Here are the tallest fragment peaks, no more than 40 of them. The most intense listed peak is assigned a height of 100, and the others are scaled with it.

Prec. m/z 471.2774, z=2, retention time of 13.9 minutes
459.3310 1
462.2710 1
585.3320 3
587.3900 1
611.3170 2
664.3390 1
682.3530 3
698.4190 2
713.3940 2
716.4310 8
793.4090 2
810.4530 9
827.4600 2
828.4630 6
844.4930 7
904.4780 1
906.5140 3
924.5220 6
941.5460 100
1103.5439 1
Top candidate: PQEQKAKI [0.99]
PTMs: none; Elemental formula: C41H72N12O13; Precursor error: +6.4 ppm; Matched intensity: 85%; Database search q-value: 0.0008; From protein: Catenin alpha-1 (CTNNA1, P35221); Organism: Homo sapiens; Order taken from the database: none
Ion assignments: y4 459.33, precursor-H2O²⁺ 462.27, y5 587.39, b5 611.32, b6-H2O 664.34, b6 682.35, y6-H2O 698.42, y6 716.43, b7 810.45, y7-NH3 827.46, y7 844.49, precursor 941.55

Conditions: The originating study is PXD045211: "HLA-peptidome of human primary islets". Taxon: Homo sapiens. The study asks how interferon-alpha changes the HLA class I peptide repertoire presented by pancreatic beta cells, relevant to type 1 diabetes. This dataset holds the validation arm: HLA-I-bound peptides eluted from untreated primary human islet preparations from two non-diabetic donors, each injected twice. Islets lysed by bead beating in IGEPAL buffer; HLA-I complexes immunoprecipitated with W6/32 beads, peptides acid-eluted, 5 kDa filtered, C18 cleaned; nanoElute Aurora C18 60 min gradient on timsTOF SCP, DDA-PASEF. Sample details: material: pancreatic islets; clinical group: non-diabetic donor; treatment: none (untreated); extract: HLA class I-bound peptides (W6/32 immunoprecipitation). Protease treatment was omitted before the peptides were measured. The instrument used was timsTOF SCP.